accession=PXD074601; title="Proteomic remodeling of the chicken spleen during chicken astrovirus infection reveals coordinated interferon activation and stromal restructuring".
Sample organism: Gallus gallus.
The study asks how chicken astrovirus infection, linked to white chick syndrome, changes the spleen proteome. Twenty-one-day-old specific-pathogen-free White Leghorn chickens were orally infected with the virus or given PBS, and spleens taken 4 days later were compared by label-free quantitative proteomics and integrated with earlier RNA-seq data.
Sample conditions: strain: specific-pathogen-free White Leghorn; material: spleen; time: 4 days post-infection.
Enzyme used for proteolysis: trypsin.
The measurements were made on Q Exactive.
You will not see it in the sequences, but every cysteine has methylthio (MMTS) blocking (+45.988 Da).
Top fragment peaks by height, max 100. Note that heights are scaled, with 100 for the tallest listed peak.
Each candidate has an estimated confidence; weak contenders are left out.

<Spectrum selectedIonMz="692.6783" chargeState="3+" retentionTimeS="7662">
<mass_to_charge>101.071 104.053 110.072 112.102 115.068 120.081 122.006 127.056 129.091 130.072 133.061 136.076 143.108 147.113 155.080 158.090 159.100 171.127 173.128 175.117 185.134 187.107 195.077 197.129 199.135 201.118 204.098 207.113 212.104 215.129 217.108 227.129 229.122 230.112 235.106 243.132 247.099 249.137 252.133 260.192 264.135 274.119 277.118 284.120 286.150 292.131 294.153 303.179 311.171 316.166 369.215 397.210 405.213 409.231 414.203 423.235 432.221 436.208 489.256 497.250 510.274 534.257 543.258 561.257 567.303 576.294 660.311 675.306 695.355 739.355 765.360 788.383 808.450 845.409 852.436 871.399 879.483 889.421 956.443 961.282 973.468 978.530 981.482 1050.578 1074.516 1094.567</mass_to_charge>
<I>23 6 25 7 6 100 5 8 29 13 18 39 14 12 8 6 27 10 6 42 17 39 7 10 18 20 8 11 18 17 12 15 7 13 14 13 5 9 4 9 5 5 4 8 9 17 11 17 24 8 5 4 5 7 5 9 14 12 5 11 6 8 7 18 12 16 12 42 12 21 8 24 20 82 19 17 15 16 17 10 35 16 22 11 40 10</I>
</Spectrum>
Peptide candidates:
1. NPVWYQTLTQGLNEEQR (prob. 99%)
PTMs: none | Elemental formula: C91H138N26O30 | Explained intensity: 40% | Backbone bonds with an ion: 15 of 16 | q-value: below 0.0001 | Protein match: Importin 7 (IPO7, A0A8V0ZGU8) | Residues: 973-989 | Species: Gallus gallus | Precursor neutral mass: 2075.013 Da | Stretches of unproven order: G11-L12
Marked peaks: y7 at 845.409 | y1 at 175.117 | y5 at 675.306 | y9 at 1074.516 | imm(Y) at 136.076 | y8 at 973.468 | b3 at 311.171 | b6 at 788.383 | imm(Q) at 101.071 | y16(2+) at 981.482 | y4 at 561.257 | b2 at 212.104 | y8-NH3 at 956.443 | y2 at 303.179 | b7-H2O at 871.399 | b7 at 889.421 | y3 at 432.221 | b5 at 660.311 | b4 at 497.250 | y2-NH3 at 286.150 | b2-NH3 at 195.077 | y4-H2O at 543.258 | y1-NH3 at 158.090 | y3-H2O at 414.203